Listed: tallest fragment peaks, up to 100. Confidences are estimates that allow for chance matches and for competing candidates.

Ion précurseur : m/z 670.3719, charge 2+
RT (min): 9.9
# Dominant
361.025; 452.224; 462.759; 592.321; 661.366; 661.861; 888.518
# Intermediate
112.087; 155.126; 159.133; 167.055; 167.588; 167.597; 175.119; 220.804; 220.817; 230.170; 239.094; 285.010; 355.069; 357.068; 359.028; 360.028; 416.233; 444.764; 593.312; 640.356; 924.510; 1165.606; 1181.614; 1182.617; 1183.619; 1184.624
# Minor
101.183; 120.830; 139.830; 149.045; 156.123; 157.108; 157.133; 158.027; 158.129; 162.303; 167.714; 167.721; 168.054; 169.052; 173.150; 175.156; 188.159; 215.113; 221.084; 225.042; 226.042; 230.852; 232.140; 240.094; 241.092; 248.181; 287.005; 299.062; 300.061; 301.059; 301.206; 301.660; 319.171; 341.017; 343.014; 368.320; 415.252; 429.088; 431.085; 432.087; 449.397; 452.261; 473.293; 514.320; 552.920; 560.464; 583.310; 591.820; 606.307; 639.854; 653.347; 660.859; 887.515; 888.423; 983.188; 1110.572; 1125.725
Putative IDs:
1) [+229.1629]-ADK[+229.1629]DGYGR - 0.85
Error: -0.4 ppm
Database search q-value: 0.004
Protein match: Rubrerythrin family protein (DQK91_17010, A0A6P1ZDZ5)
Observed mass: 1338.729 Da
Peak assignments:
112.087	imm R-NH3
157.108	y1-H2O
175.119	y1
215.113	y2-NH3
230.170	cleaved tag
232.140	y2
301.206	b1
416.233	b2
444.764	b4^2
452.224	y4
462.759	y6^2
473.293	DK[+229.1629] internal
583.310	b7^2
661.366	parent-H2O^2
661.861	parent-NH3^2
888.518	b4
924.510	y6

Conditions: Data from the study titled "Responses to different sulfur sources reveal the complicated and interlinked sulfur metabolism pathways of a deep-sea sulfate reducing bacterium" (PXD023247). Sample species: Oceanidesulfovibrio marinus. The sample: run type: fraction series; strain: CS1; material: cells. The digesting enzyme was trypsin. Peptides were fragmented with HCD and the spectra were recorded on Q Exactive Plus.